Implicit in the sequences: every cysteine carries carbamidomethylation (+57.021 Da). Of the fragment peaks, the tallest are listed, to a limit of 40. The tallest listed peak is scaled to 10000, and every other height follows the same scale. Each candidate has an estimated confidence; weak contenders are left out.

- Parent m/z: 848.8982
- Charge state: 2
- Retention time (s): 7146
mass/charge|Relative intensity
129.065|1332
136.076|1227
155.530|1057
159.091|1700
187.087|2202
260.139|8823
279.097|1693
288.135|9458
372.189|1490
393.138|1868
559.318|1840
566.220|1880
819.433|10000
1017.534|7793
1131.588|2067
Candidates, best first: {"TWYDNPTPYGIQNK": 0.90}
Molecular formula: C78H109N19O24
Explained intensity: 92%
Bonds covered: 5 of 13
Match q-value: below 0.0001
From protein: Diatom pyrenoid component 2 domain-containing protein (THAPSDRAFT_21081, B8BSI9)
Location: 248-261
Measured neutral mass: 1695.782 Da
Residues whose order the peaks leave open: T1-W2, Y3-D4, P6-T7, P8-Y9, G10-K14
What each peak is:
559.32 → y5
819.43 → y7
1017.53 → y9
1131.59 → y10
288.14 → b2
566.22 → b4
372.19 → y3-NH3
260.14 → a2
279.10 → int YD
393.14 → int YDN
136.08 → imm Y
159.09 → imm W

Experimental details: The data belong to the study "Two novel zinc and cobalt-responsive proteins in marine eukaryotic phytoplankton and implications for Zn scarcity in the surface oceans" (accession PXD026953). Log-phase biomass pooled from duplicate cultures; SDS/HEPES lysis, DTT/iodoacetamide, magnetic bead (SP3-like) cleanup, overnight trypsin digestion; reverse-phase LC-MS/MS on a Q Exactive, technical triplicate injections, spectral counting. Conditions of this sample: organism: Thalassiosira pseudonana; strain: CCMP1335; material: whole cells; treatment: zinc added (no cobalt); time: log phase; medium: EDTA-buffered trace metal seawater medium. Digest: trypsin. Recorded on Q Exactive.